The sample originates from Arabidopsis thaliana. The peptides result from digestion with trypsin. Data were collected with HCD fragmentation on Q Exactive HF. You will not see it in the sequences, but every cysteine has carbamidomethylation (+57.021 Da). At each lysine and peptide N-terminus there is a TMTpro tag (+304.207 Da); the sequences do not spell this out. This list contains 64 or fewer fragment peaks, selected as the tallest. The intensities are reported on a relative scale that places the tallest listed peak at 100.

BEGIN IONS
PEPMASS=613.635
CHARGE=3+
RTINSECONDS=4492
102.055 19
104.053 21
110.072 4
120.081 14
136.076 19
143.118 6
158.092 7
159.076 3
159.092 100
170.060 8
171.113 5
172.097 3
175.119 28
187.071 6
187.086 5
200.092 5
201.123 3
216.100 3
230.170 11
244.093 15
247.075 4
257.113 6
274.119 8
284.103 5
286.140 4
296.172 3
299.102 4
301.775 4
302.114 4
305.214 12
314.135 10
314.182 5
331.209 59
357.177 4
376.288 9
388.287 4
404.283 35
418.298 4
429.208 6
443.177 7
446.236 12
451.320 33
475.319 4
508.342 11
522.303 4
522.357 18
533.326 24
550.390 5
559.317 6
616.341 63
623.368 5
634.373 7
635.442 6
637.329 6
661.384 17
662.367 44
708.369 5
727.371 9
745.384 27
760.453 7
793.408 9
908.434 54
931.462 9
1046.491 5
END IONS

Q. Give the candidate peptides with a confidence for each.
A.
1) VEEMDWEGIDGVR (very high, 99%)

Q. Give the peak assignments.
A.
imm. E 102.06
imm. M 104.05
int. GI-CO 143.12
y1-NH3 158.09
int. EG-CO 159.08
imm. W 159.09
int. GI 171.11
y1 175.12
int. EG 187.07
int. MD 247.08
int. DW-CO 274.12
int. GID 286.14
int. DW 302.11
whole tag 305.21
y3-NH3 314.18
y3 331.21
a1 376.29
b1 404.28
y4-NH3 429.21
y4 446.24
b2 533.33
y5 559.32
y6 616.34
a3 634.37
b3 662.37
y7-H2O 727.37
y7 745.38
b4 793.41
b5 908.43
y8 931.46
y9 1046.49

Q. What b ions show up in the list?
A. b1, b2, b3, b4 and b5.

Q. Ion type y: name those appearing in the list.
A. y1, y3, y4, y5, y6, y7, y8 and y9.